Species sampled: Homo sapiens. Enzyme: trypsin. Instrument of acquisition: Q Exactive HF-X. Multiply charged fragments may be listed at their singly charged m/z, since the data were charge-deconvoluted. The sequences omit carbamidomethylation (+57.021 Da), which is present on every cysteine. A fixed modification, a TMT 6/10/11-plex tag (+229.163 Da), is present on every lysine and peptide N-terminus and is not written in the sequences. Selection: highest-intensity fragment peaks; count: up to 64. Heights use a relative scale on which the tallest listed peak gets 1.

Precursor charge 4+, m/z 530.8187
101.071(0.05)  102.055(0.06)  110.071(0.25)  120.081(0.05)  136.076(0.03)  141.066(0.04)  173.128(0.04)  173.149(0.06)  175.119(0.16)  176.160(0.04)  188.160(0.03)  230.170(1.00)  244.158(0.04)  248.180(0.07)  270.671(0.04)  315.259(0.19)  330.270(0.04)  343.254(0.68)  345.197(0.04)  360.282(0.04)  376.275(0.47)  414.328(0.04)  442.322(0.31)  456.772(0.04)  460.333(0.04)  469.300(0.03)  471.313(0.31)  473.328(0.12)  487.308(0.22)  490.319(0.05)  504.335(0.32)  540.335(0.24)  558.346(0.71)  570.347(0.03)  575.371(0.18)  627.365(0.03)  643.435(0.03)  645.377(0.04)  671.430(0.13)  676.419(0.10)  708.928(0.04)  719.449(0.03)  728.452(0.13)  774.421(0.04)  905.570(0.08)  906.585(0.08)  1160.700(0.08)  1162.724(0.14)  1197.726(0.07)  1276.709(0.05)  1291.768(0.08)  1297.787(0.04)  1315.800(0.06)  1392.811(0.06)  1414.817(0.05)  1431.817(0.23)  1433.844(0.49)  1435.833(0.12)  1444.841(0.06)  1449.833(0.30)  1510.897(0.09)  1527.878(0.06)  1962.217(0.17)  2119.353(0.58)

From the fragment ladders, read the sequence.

Precursor (4+) at m/z 530.8187: neutral mass 2119.246 Da.

With water plus a proton (19.018) as the starting point, the y ladder from the C-terminus reads:
y1 376.275: +357.257 = K(+229.16)
y2 504.335: +128.060 = Q
y3 575.371: +71.036 = A
y4 676.419: +101.048 = T
y6 1162.724: +486.305 = a mass that would fit E + K(+229.16)
y7 1291.768: +129.044 = E
y8 1392.811: +101.043 = T
y9 1449.833: +57.022 = G
End of the y ladder to MH+: 670.42 = a gap, not read here

Series: b; read from: N-terminus; start: a proton (1.007):
b1 343.254: +342.247 = L/I with the terminal +229.16
b2 471.313: +128.059 = Q
b3 558.346: +87.033 = S
b4 671.430: +113.084 = L/I
b5 728.452: +57.022 = G
b 1315.800: +587.348 = a gap, not read here
b 1444.841: +129.041 = E

From b 1315.800, y 1162.724 and the neutral mass: 357.26 = K(+229.16)

Assigned peptide LQSLGTEKETAQK, theoretical mass 2119.246 Da. The ladders do not distinguish L from I.

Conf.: 99%
Assignments: 376.275: y1, 504.335: y2, 575.371: y3, 676.419: y4, 1162.724: y6, 1291.768: y7, 1392.811: y8, 1449.833: y9, 343.254: b1, 471.313: b2, 558.346: b3, 671.430: b4, 728.452: b5, 1315.800: b8, 1444.841: b9, 487.308: y2-NH3, 244.158: y2-NH3++, 1431.817: y9-H2O, 540.335: b3-H2O, 1297.787: b8-H2O, 1527.878: b10-H2O, 315.259: a1, 643.435: a4, 645.377: internal-GTEK, 101.071: imm Q, 102.055: imm E, 230.170: tag ion